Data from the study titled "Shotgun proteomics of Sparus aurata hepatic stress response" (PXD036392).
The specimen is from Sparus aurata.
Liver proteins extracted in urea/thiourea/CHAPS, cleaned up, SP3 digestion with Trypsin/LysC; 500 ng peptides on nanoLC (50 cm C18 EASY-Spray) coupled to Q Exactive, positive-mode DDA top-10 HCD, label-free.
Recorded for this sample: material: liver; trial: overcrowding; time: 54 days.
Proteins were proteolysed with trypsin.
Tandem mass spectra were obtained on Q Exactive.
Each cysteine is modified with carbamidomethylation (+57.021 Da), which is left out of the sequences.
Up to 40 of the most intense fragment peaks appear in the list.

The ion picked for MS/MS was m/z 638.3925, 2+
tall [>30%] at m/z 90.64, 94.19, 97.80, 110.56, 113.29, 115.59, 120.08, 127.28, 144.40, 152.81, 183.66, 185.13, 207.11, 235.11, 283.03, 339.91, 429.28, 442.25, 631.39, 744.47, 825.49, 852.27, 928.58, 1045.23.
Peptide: SFLALIQSIRK (0.99)
Chemical formula: C59H102N16O15
Mass error: -0.5 ppm
Explained intensity: 45%
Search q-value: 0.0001
Source protein: Microsomal triglyceride transfer protein (MTTP, A0A671WSL7)
Protein positions: 368-378
Organism: Sparus aurata
Order taken from the database: S1-F2, Q7-K11
Peaks accounted for: 120.08 (F immonium) | 185.13 (int(LA)) | 207.11 (a(2)) | 235.11 (b(2)) | 429.28 (y(7)^2+) | 631.39 (y(5)) | 744.47 (y(6)) | 928.58 (y(8))